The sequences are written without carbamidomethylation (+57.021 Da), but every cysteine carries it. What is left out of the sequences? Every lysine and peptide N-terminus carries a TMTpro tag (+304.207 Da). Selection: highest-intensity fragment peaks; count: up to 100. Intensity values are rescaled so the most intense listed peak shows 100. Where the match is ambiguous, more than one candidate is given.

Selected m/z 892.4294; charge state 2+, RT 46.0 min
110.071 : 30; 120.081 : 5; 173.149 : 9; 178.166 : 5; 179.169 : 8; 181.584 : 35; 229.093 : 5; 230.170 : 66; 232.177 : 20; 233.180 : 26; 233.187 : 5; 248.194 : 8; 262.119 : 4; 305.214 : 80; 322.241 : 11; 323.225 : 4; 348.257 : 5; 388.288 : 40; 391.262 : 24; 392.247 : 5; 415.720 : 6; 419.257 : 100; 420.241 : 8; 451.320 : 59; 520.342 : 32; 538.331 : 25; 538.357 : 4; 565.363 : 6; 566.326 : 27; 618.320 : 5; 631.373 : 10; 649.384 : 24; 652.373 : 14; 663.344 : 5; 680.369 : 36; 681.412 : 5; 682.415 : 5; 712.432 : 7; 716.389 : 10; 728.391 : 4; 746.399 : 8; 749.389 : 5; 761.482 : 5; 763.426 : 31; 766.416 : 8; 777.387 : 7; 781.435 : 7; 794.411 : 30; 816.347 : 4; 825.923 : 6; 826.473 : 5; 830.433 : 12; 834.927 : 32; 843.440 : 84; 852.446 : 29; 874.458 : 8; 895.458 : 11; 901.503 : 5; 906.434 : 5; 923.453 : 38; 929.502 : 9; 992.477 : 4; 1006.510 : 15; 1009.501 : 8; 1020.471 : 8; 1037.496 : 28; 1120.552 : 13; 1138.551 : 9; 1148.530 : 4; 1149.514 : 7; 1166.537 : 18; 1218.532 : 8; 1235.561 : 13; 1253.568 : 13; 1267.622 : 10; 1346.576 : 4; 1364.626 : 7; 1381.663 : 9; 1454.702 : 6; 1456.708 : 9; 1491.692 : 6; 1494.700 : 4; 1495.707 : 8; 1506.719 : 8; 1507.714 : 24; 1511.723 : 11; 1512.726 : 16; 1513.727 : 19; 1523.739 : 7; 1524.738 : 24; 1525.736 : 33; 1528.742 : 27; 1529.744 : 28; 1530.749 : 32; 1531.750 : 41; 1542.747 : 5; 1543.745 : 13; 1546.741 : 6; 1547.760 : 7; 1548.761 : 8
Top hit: NFNNENES[Phospho]K
Est. probability: 99%
Modified residues: phosphorylation on S8
Chemical formula: C60[13C]14H117N16[15N]4O28P
Bonds covered: 8 of 8
From protein: THO complex subunit 2, putative (PF3D7_1249800, Q8I4T6)
Residues: 1203-1211
Order not shown by the fragments: none
Peak assignments: 120.081: immonium F, 229.093: internal-NN, 262.119: internal-FN, 305.214: tag ion, 391.262: a1, 419.257: b1, 451.320: y1, 520.342: y2-H3PO4, 538.331: a2, 566.326: b2, 618.320: y2, 649.384: y3-H3PO4, 652.373: a3, 663.344: b3-NH3, 680.369: b3, 763.426: y4-H3PO4, 766.416: a4, 777.387: b4-NH3, 794.411: b4, 843.440: precursor-H3PO4²⁺, 895.458: a5, 906.434: b5-NH3, 923.453: b5, 1006.510: y6-H3PO4, 1009.501: a6, 1020.471: b6-NH3, 1037.496: b6, 1120.552: y7-H3PO4, 1138.551: a7, 1148.530: b7-H2O, 1149.514: b7-NH3, 1166.537: b7, 1218.532: y7, 1235.561: b8-H3PO4, 1267.622: y8-H3PO4

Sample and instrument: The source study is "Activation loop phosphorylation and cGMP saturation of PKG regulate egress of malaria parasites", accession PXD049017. Sampled organism(s): Plasmodium falciparum 3D7. Sample details: strain: 3D7; material: schizonts; treatment: compound 2 for 2 h then washout for 15 min; extract: phosphopeptides (SMOAC TiO2 and Fe-NTA), high pH reversed-phase fraction; tmt mix: PKG-GFP control, pkg T695A and pkg T695E lines (rapamycin treated), 3 biological x 2 technical replicates; fraction: 4. The protease used was trypsin. Instrument: Orbitrap Eclipse; fragmentation: HCD.